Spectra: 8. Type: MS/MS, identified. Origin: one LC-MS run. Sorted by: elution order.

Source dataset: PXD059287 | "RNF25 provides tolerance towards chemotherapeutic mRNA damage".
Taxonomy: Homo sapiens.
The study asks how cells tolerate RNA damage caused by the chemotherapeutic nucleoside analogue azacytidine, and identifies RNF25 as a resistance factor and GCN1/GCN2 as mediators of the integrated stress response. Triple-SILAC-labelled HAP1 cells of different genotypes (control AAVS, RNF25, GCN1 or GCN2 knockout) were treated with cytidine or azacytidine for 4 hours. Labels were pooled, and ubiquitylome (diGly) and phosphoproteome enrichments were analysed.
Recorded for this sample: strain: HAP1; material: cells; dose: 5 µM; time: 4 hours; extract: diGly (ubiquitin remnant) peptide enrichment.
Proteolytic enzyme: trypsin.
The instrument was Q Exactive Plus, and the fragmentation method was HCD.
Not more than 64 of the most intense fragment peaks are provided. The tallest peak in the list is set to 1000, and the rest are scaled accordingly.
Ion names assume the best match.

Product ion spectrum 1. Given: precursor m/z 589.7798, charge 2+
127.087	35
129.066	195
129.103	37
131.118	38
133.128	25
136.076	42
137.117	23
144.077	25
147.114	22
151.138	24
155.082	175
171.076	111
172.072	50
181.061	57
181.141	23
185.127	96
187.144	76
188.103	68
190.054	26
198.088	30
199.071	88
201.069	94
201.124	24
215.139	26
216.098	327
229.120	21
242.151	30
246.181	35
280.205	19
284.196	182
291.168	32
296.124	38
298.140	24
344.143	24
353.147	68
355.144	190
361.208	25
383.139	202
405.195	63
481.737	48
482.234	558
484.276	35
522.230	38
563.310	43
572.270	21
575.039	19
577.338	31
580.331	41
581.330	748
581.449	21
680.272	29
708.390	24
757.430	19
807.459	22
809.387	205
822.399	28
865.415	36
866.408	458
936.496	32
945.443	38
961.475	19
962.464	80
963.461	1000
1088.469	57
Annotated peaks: y_1 +R[+10.0083] 185.127; y_2 +V 284.196; y_4 +AE 484.276; y_5 +P 581.330; y_5^2+ 291.168; y_6 +C[+125.0477] 809.387; y_6^2+ 405.195; y_7 +G 866.408; y_8 +P 963.461; y_8^2+ 482.234; b_2 +TN 216.098; y_8-H2O 945.443; b_2-H2O 198.088; b_2-NH3 199.071; b_3-NH3 296.124; b_4-NH3 353.147; a_2 188.103; int PG-CO 127.087; int PG 155.082; int EV-CO 201.124; int EV 229.120; int PAE 298.140; int PGC[+125.0477] 383.139; int PGC[+125.0477]PAE 680.272
Top hit: TNPGC[+125.0477]PAEVR[+10.0083]
Confidence: 90%
Could also be: -

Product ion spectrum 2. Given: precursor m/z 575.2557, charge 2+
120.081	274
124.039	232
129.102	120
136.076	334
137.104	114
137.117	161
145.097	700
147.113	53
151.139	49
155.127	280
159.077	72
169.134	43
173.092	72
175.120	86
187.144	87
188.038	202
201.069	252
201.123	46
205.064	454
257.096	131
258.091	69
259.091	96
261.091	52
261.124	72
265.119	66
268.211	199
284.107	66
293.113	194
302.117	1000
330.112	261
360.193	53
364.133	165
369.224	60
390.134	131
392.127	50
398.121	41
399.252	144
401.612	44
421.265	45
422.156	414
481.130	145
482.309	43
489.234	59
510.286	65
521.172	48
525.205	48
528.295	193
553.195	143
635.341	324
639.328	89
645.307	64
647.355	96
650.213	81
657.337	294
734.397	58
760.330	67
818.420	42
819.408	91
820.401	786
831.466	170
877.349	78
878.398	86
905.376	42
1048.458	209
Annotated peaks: y_1 +K[+8.0142] 155.127; y_2 +L 268.211; y_3 +M 399.252; y_4 +E 528.295; y_5 +E 657.337; y_6 +Y 820.401; y_7 +C[+125.0477] 1048.458; b_2 +TC[+125.0477] 330.112; y_1-H2O 137.117; y_4-H2O 510.286; y_5-H2O 639.328; a_2 302.117; int EEM 390.134; int YEE 422.156; int C[+125.0477]YE 521.172; int YEEM 553.195; int C[+125.0477]YEE 650.213; immonium Y 136.076
Top hit: TC[+125.0477]YEEMLK[+8.0142]
Confidence: 90%
Could also be: -

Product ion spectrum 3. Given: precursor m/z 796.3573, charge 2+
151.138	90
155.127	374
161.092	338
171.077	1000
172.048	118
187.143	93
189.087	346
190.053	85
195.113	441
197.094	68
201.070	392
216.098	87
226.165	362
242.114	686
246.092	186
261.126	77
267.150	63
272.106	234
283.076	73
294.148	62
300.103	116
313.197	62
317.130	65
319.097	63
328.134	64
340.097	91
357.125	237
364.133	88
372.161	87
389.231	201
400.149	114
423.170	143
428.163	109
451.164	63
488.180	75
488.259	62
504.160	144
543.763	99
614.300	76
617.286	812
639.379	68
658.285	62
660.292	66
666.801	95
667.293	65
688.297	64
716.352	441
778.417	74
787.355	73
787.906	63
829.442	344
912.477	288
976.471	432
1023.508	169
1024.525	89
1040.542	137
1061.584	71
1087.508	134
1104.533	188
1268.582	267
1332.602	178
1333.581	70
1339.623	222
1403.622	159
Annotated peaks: y_1 +K[+8.0142] 155.127; y_2 +A 226.165; y_3 +Y 389.231; y_4 +C[+125.0477] 617.286; y_5 +V 716.352; y_6 +L 829.442; y_7 +M[+15.9949] 976.471; y_8 +Q 1104.533; y_9 +C[+125.0477] 1332.602; y_9^2+ 666.801; y_10 +A 1403.622; b_2 +ST 189.087; b_4 +AC[+125.0477] 488.180; y_7-CH4SO 912.477; y_8-NH3 1087.508; y_9-NH3^2+ 658.285; y_10-CH4SO 1339.623; b_2-H2O 171.077; b_3-H2O 242.114; a_2 161.092; p-H2O^2+ 787.355; int M[+15.9949]L 261.126; int AC[+125.0477]-CO 272.106; int AC[+125.0477] 300.103; int VC[+125.0477] 328.134; int C[+125.0477]Q 357.125; int AC[+125.0477]Q 428.163; int C[+125.0477]QM[+15.9949] 504.160
Top hit: STAC[+125.0477]QM[+15.9949]LVC[+125.0477]YAK[+8.0142]
Confidence: 90%
Could also be: -

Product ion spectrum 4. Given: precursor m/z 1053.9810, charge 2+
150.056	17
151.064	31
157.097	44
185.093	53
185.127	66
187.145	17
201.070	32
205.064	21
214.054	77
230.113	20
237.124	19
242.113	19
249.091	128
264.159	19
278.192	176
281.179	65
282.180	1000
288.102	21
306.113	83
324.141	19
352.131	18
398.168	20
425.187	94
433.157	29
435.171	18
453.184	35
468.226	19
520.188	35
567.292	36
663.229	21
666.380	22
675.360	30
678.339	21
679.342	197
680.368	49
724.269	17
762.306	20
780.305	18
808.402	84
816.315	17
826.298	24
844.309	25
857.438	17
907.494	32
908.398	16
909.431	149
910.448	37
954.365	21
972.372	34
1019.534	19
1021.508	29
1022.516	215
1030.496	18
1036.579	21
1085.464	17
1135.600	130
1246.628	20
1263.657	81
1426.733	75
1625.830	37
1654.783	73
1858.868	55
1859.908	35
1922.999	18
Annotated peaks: y_1 +R[+10.0083] 185.127; y_2 +P 282.180; y_6 679.342; y_8 +TE 909.431; y_9 +L 1022.516; y_10 +I 1135.600; y_11 +Q 1263.657; y_12 +Y 1426.733; y_13 +C[+125.0477] 1654.783; y_15 +GF 1858.868; b_2 +TM[+15.9949] 249.091; b_3 +G 306.113; b_4 +F 453.184; b_6 +C[+125.0477]Y 844.309; y_11-NH3 1246.628; b_2-CH4SO 185.093; b_3-CH4SO 242.113; b_3-H2O 288.102; b_4-H2O 435.171; b_5-H2O 663.229; b_6-CH4SO 780.305; b_6-H2O 826.298; a_4 425.187; int M[+15.9949]G 205.064; int M[+15.9949]GF 352.131; int PNAD 398.168; int GFC[+125.0477] 433.157; int C[+125.0477]YQ 520.188
Top hit: TM[+15.9949]GFC[+125.0477]YQILTEPNADPR[+10.0083]
Confidence: 90%
Could also be: -

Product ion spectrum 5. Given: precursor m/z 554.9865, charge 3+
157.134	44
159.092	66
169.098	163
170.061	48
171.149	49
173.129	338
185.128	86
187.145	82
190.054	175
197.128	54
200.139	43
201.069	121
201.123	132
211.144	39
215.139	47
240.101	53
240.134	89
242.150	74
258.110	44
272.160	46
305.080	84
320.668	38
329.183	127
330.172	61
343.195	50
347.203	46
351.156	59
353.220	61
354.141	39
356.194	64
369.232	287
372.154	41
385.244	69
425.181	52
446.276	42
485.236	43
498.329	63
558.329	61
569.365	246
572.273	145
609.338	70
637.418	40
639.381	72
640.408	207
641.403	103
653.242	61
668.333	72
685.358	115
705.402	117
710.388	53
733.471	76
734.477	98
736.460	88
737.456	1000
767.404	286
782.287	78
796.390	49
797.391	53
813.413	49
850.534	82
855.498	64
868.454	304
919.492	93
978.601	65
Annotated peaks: y_1 +R(+10.01) 185.128; y_2 +S 272.160; y_3 +L 385.244; y_4 +L 498.329; y_5 +A 569.365; y_6 +A 640.408; y_7 +P 737.456; y_7^2+ 369.232; y_8 +L 850.534; y_9 +Q 978.601; b_2 +SL 201.123; b_5 +EQN 572.273; b_6 +I 685.358; b_7 +Q 813.413; b_6-NH3 668.333; b_7-NH3 796.390; a_2 173.129; int PA 169.098; int LP 211.144; int EQ-H2O 240.101; int PAA 240.134; int IQ 242.150; int EQ 258.110; int LPAA 353.220; int EQN-H2O 354.141; int QNI 356.194; int EQN 372.154; int LEQN 485.236
Top hit: SLEQNIQLPAALLSR(+10.01)
Confidence: 99%
Could also be: -

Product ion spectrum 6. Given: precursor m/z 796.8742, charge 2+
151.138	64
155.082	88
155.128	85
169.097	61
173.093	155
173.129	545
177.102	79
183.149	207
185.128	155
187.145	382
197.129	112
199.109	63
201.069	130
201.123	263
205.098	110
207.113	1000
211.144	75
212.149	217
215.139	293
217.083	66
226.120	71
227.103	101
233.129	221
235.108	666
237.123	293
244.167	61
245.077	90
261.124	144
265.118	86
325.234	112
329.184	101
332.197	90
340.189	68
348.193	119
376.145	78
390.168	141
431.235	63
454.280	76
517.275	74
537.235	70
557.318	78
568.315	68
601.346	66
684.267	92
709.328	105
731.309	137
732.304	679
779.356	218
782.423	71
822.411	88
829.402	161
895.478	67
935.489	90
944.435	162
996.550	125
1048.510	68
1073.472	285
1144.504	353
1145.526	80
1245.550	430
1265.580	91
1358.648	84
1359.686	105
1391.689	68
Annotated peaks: y_1 +K[+8.0142] 155.128; y_2 +G 212.149; y_3 +L 325.234; y_4 +E 454.280; y_5 +F 601.346; y_6 +C[+125.0477] 829.402; y_7 +D 944.435; y_8 +E 1073.472; y_8^2+ 537.235; y_9 +A 1144.504; y_10 +T 1245.550; y_11 +L 1358.648; b_2 +SF 235.108; b_3 +L 348.193; b_4-H2O 431.235; a_2 207.113
Top hit: SFLTAEDC[+125.0477]FELGK[+8.0142]
Confidence: 90%
Could also be: -

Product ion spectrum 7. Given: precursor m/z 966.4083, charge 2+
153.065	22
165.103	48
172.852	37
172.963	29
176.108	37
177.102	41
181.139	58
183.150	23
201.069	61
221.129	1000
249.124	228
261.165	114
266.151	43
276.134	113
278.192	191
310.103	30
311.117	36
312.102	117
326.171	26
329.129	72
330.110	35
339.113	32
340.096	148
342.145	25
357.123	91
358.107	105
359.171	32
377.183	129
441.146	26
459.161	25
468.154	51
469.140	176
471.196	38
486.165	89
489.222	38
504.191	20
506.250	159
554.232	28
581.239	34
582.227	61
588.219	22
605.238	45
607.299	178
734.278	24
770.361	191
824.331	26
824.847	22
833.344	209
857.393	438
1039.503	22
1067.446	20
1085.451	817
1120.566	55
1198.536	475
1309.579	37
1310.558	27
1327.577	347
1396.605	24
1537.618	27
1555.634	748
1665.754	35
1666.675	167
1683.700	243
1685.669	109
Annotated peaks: y_1 +R[+6.0201] 181.139; y_2 +P 278.192; y_3 +C[+125.0477] 506.250; y_4 +T 607.299; y_5 +Y 770.361; y_6 +S 857.393; y_7 +C[+125.0477] 1085.451; y_8 +L 1198.536; y_9 +E 1327.577; y_10 +C[+125.0477] 1555.634; y_11 +Q 1683.700; b_2 +TF 249.124; b_3 +Q 377.183; b_4 +C[+125.0477] 605.238; b_5 +E 734.278; y_2-NH3 261.165; y_3-NH3 489.222; y_7-H2O 1067.446; y_9-NH3 1310.558; y_10-H2O 1537.618; y_11-NH3 1666.675; y_11-H2O^2+ 833.344; b_3-H2O 359.171; b_4-NH3 588.219; a_2 221.129; int FQ 276.134; int TC[+125.0477]-H2O 312.102; int QC[+125.0477]-CO 329.129; int TC[+125.0477] 330.110; int C[+125.0477]E-H2O 340.096; int QC[+125.0477] 357.123; int C[+125.0477]E 358.107; int QC[+125.0477]E-H2O 468.154; int QC[+125.0477]E 486.165; int FQC[+125.0477] 504.191
Top hit: TFQC[+125.0477]ELC[+125.0477]SYTC[+125.0477]PR[+6.0201]
Confidence: 90%
Could also be: -

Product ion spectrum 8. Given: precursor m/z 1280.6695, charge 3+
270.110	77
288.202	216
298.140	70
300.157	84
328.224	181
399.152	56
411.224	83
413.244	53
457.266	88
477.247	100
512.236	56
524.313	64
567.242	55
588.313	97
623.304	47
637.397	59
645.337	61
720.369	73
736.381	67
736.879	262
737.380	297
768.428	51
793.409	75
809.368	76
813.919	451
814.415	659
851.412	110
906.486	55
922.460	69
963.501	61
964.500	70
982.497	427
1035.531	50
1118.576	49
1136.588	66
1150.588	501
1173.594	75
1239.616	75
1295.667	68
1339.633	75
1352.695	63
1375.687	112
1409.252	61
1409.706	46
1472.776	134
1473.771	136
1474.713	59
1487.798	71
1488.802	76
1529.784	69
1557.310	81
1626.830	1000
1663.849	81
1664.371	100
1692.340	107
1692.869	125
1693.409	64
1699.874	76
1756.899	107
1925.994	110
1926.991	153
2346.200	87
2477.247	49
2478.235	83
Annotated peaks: y_2 +LR 288.202; y_5 +GQD 588.313; y_7 +PE 814.415; y_9 +PA 982.497; y_11 +PA 1150.588; y_13 +PQ 1375.687; y_14 +P 1472.776; y_14^2+ 736.879; y_15 +G 1529.784; y_16 +P 1626.830; y_16^2+ 813.919; y_18 +GK(+114.04) 1925.994; y_18^2+ 963.501; y_22 2346.200; y_22^2+ 1173.594; y_23 +M 2477.247; y_24^2+ +L 1295.667; y_29^2+ 1557.310; b_3 +TLL 328.224; b_4 +E 457.266; b_11 1136.588; y_9-H2O 964.500; y_10-H2O 1035.531; b_11-H2O 1118.576; int GPD 270.110; int PAE 298.140; int LEG 300.157; int EGPD 399.152; int PAEL 411.224; int LLEG 413.244; int PGPPQ 477.247; int PAELL 524.313; int PDPAEL 623.304; int PAELLL 637.397; y_14^2+ isotope 737.380; y_14 isotope 1473.771; y_18 isotope 1926.991; y_23 isotope 2478.235
Top hit: TLLEGPDPAELLLMGSYLGK(+114.04)PGPPQPAPAPEGQDLR picked at isotope +1
Confidence: 90%
Could also be: -